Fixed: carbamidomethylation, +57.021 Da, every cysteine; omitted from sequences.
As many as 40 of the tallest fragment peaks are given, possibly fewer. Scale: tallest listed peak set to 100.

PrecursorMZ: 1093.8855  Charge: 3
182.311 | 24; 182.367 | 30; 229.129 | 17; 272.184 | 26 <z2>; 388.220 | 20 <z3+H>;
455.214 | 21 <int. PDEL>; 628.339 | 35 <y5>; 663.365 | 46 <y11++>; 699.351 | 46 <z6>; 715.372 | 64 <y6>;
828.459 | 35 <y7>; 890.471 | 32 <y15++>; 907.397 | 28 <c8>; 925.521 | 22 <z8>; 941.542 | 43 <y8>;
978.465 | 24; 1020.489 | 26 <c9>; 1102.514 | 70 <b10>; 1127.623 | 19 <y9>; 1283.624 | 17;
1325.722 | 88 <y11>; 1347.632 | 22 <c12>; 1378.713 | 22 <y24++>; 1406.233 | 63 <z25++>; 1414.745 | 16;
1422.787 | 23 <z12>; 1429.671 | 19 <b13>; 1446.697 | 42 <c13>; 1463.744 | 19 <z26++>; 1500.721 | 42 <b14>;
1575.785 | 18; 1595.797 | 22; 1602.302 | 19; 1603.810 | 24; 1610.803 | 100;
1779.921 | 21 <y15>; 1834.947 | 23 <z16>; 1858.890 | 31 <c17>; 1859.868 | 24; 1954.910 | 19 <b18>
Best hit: SSYDAQTHLVPMVAPDELPTWILSPQDLR
ID confidence: secure
Calculated mass: 3278.6282 Da | Matched intensity: 74% | Cleavages seen: 17 of 28

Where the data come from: Conditions of this sample: run type: standard; material: synthetic tryptic peptide pool. Acquired on Orbitrap Fusion ETD with EThcD. Origin: chemical peptide synthesis.